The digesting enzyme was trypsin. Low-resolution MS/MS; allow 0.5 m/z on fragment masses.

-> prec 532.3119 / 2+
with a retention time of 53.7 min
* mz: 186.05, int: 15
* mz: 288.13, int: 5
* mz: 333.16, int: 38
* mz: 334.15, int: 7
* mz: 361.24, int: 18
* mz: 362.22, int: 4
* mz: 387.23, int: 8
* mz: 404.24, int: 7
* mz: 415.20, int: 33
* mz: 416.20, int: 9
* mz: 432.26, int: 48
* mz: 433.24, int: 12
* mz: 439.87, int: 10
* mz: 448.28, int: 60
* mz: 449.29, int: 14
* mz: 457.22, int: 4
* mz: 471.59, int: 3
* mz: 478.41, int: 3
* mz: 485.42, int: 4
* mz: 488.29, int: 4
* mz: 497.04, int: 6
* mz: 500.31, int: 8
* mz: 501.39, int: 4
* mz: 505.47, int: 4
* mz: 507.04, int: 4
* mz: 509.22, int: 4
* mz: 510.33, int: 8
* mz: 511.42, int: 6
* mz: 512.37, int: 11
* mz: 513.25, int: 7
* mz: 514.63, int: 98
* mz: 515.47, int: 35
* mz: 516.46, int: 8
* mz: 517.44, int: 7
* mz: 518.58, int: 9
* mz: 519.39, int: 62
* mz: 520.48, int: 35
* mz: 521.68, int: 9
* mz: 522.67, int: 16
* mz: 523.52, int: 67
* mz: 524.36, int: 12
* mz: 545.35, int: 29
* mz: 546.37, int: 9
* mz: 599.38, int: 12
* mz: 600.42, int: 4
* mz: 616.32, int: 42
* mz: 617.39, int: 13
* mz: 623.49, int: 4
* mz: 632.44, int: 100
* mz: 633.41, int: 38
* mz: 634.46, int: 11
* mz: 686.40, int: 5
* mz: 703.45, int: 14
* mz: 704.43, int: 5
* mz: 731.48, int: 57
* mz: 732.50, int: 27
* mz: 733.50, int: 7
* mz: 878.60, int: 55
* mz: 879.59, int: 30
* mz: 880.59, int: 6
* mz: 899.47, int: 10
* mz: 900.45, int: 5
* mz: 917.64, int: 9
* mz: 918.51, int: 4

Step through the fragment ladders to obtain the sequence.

At charge 2+, a precursor m/z of 532.3119 gives a neutral mass of 1062.609 Da.

In the y series, reading runs from the C-terminus and begins at water plus a proton (19.018):
y 361.24: +342.22 = a gap that fits R + W (order open)
y 448.28: +87.04 = S
y 519.39: +71.11 = A
y 632.44: +113.05 = L/I
y 731.48: +99.04 = V
y 878.60: +147.12 = F
Beyond the last y ion, up to the whole peptide (MH+): 185.02 = a gap that fits A + N, or G + K/Q (order open)

The b series goes from the N-terminus, and its starting value is a proton (1.007):
b2 186.05: +185.04 = a gap that fits A + N, or G + K/Q (order open)
b3 333.16: +147.11 = F
b4 432.26: +99.10 = V
b5 545.35: +113.09 = L/I
b6 616.32: +70.97 = A
b7 703.45: +87.13 = S
b9 917.64: +214.19 = a gap that fits D + V, or L/I + T (order open)
Gap between the last b ion and the whole peptide (MH+, less water): 127.97 = K/Q

From these steps alone: <gap 185.04>FVLAS<gap 214.19>(K/Q). Leu and Ile weigh the same, so both are written L.

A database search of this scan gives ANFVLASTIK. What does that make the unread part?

Gap 185.04 -> AN (185.080)
Gap 214.19 -> TI (214.132)
Calculated mass 1062.607 Da; observed 1062.609 Da.

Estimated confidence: near certain
Peak identities:
| m/z | ion |
|---|---|
| 361.24 | y3 |
| 448.28 | y4 |
| 519.39 | y5 |
| 632.44 | y6 |
| 731.48 | y7 |
| 878.60 | y8 |
| 439.87 | y8²⁺ |
| 186.05 | b2 |
| 333.16 | b3 |
| 432.26 | b4 |
| 545.35 | b5 |
| 616.32 | b6 |
| 703.45 | b7 |
| 917.64 | b9 |
| 415.20 | b4-NH3 |
| 599.38 | b6-NH3 |
| 686.40 | b7-NH3 |
| 899.47 | b9-H2O |
| 404.24 | a4 |
| 523.52 | prec-H2O²⁺ |
| 362.22 | y3 M+1 |
| 416.20 | b4-NH3 M+1 |
| 433.24 | b4 M+1 |
| 449.29 | y4 M+1 |
| 546.37 | b5 M+1 |
| 600.42 | b6-NH3 M+1 |
| 617.39 | b6 M+1 |
| 633.41 | y6 M+1 |
| 704.43 | b7 M+1 |
| 732.50 | y7 M+1 |
| 879.59 | y8 M+1 |
| 918.51 | b9 M+1 |